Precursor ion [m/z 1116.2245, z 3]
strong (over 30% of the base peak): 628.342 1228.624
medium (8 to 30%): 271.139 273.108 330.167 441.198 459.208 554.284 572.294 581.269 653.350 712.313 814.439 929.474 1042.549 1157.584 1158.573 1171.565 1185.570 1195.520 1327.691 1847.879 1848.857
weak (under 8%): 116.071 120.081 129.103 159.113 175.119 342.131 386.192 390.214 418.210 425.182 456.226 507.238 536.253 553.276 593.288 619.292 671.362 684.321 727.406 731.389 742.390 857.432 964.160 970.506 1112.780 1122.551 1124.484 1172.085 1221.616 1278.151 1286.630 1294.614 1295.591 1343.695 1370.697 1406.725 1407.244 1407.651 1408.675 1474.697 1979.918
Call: FGSGWAWLVVNN[Deamidated]GKLEITSTPNQDSPLTEGK
Probability correct: 75%
Other contenders: FGSGWAWLVVN[Deamidated]NGKLEITSTPNQDSPLTEGK 15%
Taxon: Bacillus subtilis
Precursor neutral mass: 3345.652 Da
What each peak is for the leading candidate: 731.389 (y7), 1185.570 (y11), 593.288 (y11(2+)), 1286.630 (y12), 1474.697 (y14), 1122.551 (y21(2+)), 1172.085 (y22(2+)), 1221.616 (y23(2+)), 1278.151 (y24(2+)), 1406.725 (y26(2+)), 129.103 (y1-H2O), 536.253 (y10-NH3(2+)), 970.506 (y18-H2O(2+)), 120.081 (imm. F)

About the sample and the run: The origin of the sample is Bacillus subtilis subsp. subtilis str. 168. Conditions of this sample: strain: 168. Protein digestion was performed with trypsin. Instrument = Q Exactive.